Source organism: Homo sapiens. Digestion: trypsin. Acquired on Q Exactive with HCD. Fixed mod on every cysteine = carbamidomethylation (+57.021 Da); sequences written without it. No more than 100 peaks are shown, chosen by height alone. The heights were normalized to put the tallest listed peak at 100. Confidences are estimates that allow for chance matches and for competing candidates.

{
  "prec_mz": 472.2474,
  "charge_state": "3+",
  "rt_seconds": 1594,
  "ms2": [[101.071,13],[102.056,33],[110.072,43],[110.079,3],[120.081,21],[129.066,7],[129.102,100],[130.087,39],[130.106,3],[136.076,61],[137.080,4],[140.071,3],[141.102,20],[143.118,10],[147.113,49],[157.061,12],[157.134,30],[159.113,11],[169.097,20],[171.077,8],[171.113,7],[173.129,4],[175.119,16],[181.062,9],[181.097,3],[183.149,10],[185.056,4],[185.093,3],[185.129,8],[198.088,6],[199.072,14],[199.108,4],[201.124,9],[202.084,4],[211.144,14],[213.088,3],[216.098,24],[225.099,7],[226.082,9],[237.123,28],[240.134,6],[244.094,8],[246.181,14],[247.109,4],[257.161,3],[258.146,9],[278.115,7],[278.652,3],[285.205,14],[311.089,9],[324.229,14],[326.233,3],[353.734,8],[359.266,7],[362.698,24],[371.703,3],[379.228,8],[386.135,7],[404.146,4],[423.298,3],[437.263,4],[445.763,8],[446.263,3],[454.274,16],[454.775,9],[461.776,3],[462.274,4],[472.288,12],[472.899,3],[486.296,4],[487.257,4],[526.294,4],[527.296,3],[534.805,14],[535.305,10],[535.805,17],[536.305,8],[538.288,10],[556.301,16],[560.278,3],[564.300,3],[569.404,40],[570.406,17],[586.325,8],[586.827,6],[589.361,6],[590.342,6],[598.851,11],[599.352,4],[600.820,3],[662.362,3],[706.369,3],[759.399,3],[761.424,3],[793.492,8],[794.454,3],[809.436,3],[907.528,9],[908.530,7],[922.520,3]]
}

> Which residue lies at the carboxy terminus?
K = lysine.

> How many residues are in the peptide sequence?
Length: 12 residues.

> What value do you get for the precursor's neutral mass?
With 1.00728 as the proton mass, (m/z − 1.00728) × 3 = 1413.720 Da.

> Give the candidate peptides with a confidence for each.
NETYNSHPLLVK
Match confidence: very high, 99%

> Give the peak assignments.
imm E at 102.056; imm H at 110.072; y1-H2O at 129.102; y1-NH3 at 130.087; y1-H2O isotope at 130.106; imm Y at 136.076; imm Y isotope at 137.080; y1 at 147.113; a2 at 216.098; b2-H2O at 226.082; b2 at 244.094; y2 at 246.181; y5++ at 285.205; int PLL at 324.229; y6++ at 353.734; y3 at 359.266; int PLLV at 423.298; y8-NH3++ at 445.763; y8-NH3++ isotope at 446.263; y8++ at 454.274; y8++ isotope at 454.775; y9++ at 535.805; y9++ isotope at 536.305; y5 at 569.404; y5 isotope at 570.406; y10++ at 586.325; y10++ isotope at 586.827; y7 at 793.492; y8 at 907.528; y8 isotope at 908.530

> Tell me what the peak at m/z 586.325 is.
Ion: y10++. m/z: 586.325. Corresponds to the last 10 residues (TYNSHPLLVK), charge 2+.

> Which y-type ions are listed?
y1, y2, y3, y5, y6, y7, y8, y9 and y10.